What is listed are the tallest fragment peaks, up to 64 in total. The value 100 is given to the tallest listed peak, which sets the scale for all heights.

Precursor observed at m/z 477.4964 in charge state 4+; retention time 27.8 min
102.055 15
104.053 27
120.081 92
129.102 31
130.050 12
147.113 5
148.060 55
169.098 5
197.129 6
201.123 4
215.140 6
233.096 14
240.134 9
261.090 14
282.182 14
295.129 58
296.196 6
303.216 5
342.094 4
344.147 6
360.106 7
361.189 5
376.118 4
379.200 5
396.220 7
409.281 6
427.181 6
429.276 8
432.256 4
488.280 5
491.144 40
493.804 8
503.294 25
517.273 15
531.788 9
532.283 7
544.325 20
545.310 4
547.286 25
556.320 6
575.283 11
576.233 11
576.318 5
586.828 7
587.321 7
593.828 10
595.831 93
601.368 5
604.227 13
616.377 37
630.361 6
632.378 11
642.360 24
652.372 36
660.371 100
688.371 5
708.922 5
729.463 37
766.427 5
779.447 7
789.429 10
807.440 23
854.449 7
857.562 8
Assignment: MEDDIICTEKIIAERK
Confidence: 0.99
Alternatives: none found
Modified residues: none | Formula: C80H139N21O28S2 | Mass error: +1.3 ppm | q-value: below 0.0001 | Protein's organism: Akkermansia muciniphila | Measured neutral mass: 1905.956 Da | Order not shown by the fragments: M1-E2
Interpreted peaks:
ion	m/z
Imm-E	102.06
Imm-M	104.05
y1-H2O	129.10
y1	147.11
a2	233.10
b2	261.09
y2	303.22
int. EDD-H2O	342.09
int. DDI	344.15
int. EDD	360.11
b3	376.12
y3	432.26
b4	491.14
y8(2+)	493.80
y4	503.29
y9(2+)	544.33
a5	576.23
y10-H2O(2+)	586.83
y10-NH3(2+)	587.32
y10(2+)	595.83
b5	604.23
y5	616.38
y11(2+)	652.37
y12(2+)	708.92
y6	729.46
y13(2+)	766.43
y7	857.56
Likely interfering peptide: KSYPALFE/2 at m/z 477.75, with y1 148.06, y2 295.13, b3 379.20, b5 547.29, b6 660.37, b7 807.44

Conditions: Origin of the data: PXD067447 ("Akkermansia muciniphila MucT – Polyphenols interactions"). Source organism: Akkermansia muciniphila ATCC BAA-835. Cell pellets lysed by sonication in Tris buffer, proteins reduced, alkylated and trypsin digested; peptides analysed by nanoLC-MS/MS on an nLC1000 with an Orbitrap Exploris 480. The sample: strain: MucT (ATCC BAA-835); material: cells; medium: basal medium; treatment: vehicle control; time: 21 h. Digest: trypsin. MS/MS on Orbitrap Exploris 480, fragmentation by HCD.